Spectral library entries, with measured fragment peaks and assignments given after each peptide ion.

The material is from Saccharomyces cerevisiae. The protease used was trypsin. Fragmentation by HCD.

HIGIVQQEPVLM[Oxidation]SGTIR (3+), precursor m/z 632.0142
101.071 | 29 Q immonium; 102.055 | 24 E immonium; 110.072 | 13 H immonium; 129.103 | 72
157.134 | 19; 169.134 | 19; 175.120 | 19 y1; 185.130 | 17
187.144 | 33; 209.093 | 14; 215.140 | 18; 226.120 | 15
243.146 | 12; 251.151 | 13 b2; 299.172 | 13; 369.226 | 47
402.237 | 39; 421.256 | 31 b4; 432.262 | 15; 495.280 | 24 y9^2
520.328 | 32 b5; 533.307 | 21 y5; 549.302 | 20; 553.351 | 13
575.315 | 15; 600.803 | 13; 648.389 | 23 b6; 680.343 | 19 y6
729.432 | 17 y7-CH4SO; 766.463 | 18; 793.421 | 20 y7; 846.442 | 19
863.514 | 100; 892.495 | 13 y8; 905.483 | 25 b8; 925.550 | 45 y9-CH4SO
964.553 | 17; 989.551 | 39 y9; 1021.540 | 55; 1048.510 | 25
Assignment confidence: 99%

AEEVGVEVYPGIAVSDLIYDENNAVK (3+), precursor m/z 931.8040
110.071 | 9; 129.103 | 10 y1-H2O; 130.087 | 10 y1-NH3; 136.076 | 18 Y immonium
143.119 | 9; 147.114 | 19 y1; 155.082 | 12 int(PG); 173.093 | 16 a2
201.088 | 34 b2; 201.123 | 9 int(EV-CO); 229.120 | 11 int(EV); 240.172 | 9
246.182 | 9 y2; 268.167 | 14 int(PGI); 286.140 | 10 int(EVG); 330.131 | 38 b3
339.206 | 24 int(PGIA); 385.213 | 11 int(EVGV); 429.195 | 12 b4; 438.281 | 11
486.219 | 15 b5; 545.307 | 10 y5; 585.289 | 27 b6; 622.317 | 12
640.331 | 29; 674.350 | 22 y6; 714.331 | 20 b7; 789.378 | 38 y7
803.395 | 12; 813.400 | 25 b8; 862.481 | 9; 909.974 | 10
952.441 | 100 y8; 976.468 | 21 b9; 1034.568 | 9; 1065.527 | 45 y9
1130.561 | 10; 1178.611 | 11 y10; 1293.631 | 14 y11; 1380.673 | 28 y12
Assignment confidence: 99%